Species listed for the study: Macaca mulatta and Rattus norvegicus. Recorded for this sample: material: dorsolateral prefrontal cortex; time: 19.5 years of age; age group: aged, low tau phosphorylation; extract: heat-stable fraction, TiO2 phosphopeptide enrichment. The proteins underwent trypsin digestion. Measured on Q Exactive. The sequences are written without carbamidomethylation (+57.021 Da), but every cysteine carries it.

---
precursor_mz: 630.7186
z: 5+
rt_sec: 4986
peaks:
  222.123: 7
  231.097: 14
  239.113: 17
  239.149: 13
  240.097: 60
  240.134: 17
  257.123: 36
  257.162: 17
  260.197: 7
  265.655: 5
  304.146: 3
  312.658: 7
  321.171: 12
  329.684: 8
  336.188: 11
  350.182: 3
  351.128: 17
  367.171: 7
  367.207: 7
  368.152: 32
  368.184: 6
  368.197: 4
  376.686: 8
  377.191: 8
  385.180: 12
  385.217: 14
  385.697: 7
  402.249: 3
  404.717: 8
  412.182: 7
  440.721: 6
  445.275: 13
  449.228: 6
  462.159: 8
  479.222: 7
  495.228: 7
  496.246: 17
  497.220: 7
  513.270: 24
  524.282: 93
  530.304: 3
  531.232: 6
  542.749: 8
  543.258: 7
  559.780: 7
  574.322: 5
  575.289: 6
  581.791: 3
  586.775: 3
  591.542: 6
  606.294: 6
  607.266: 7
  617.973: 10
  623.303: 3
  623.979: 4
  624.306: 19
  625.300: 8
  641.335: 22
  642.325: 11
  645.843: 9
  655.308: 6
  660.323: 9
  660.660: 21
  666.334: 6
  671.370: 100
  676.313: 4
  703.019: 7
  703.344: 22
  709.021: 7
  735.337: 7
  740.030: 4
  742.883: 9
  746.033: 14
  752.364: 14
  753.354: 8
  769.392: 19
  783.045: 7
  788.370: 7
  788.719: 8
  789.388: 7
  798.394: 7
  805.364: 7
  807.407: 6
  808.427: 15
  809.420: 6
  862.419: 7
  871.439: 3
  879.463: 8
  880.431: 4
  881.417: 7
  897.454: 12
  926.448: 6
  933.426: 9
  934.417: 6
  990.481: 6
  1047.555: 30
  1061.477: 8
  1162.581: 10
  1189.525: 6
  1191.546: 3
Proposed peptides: {"KQQQQQQQQQQQQGHKDPAAHPEGQLK": "99%"}
Molecular formula: C130H209N47O45
Calculated monoisotopic mass: 3148.5511 Da
Intensity explained: 57%
Backbone bonds with an ion: 18 of 26
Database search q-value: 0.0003
Protein: Nucleobindin-1 (NUCB1, F6ZVE3)
Protein positions: 400-426
Protein's organism: Macaca mulatta
Residues the ladder does not order: K1-Q2, G14-H15, P18-A19, G24-Q25, L26-K27
Interpreted peaks: {"239.149": "b2-H2O", "240.134": "b2-NH3", "257.123": "internal-QQ", "257.162": "b2", "260.197": "y2", "312.658": "b5-NH3^2", "321.171": "b5^2", "336.188": "y6^2", "367.207": "b3-H2O", "376.686": "b6-NH3^2", "377.191": "internal-PAAH", "385.180": "internal-QQQ", "385.217": "b3", "404.717": "y7^2", "412.182": "internal-PEGQ", "440.721": "b7-NH3^2", "445.275": "y4", "449.228": "b7^2", "496.246": "b4-NH3", "513.270": "b4", "524.282": "y10^2", "574.322": "y5", "581.791": "y11^2", "624.306": "b5-NH3", "641.335": "b5", "645.843": "y12^2", "666.334": "y18^3", "671.370": "y6", "709.021": "y19^3", "742.883": "y14^2", "752.364": "b6-NH3", "769.392": "b6", "798.394": "y15-NH3^2", "808.427": "y7", "862.419": "y16-NH3^2", "879.463": "y8", "880.431": "b7-NH3", "897.454": "b7", "926.448": "y17-NH3^2", "990.481": "y18-NH3^2", "1047.555": "y10", "1162.581": "y11"}